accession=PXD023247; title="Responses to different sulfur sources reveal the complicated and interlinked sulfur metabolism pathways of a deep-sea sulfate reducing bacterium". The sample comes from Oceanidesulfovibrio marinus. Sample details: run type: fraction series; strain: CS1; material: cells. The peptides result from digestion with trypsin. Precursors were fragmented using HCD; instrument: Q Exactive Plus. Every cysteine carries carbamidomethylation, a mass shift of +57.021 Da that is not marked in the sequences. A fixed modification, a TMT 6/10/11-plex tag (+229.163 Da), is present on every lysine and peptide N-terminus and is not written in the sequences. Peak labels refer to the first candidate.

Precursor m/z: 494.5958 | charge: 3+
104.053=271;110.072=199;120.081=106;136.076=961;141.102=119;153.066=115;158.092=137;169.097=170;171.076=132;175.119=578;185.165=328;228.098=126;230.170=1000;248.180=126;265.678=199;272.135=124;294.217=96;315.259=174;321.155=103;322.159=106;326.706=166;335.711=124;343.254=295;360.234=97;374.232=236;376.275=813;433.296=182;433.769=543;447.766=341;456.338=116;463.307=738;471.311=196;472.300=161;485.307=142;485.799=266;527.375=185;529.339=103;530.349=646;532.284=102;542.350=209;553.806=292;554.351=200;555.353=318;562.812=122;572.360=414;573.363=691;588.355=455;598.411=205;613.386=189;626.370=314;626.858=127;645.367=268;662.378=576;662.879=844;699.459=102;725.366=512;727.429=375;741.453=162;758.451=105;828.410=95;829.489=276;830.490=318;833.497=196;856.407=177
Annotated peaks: y1 376.28, y2 463.31, y3 626.37, b5 725.37, b6 856.41, a6 828.41, immonium M 104.05, immonium Y 136.08, intact tag 230.17
Suggested sequence: TYSSGMYSK (confidence 95%)
Chemical formula: C60[13C]8H106N12[15N]2O20S
Monoisotopic mass: 1480.7638 Da
Precursor error: +1.2 ppm
Intensity explained: 27%
Bonds covered: 4 of 8
From protein: ABC transporter domain-containing protein (DQK91_05370, A0A6P1ZLV0)
Protein positions: 150-158
Protein's organism: Oceanidesulfovibrio marinus
Precursor neutral mass: 1480.766 Da
Likely also present: LIAATNR (2+, m/z 494.31): y1 175.12, b2 456.34, b3 527.38, y5 532.28, b4 598.41, y6 645.37, b5 699.46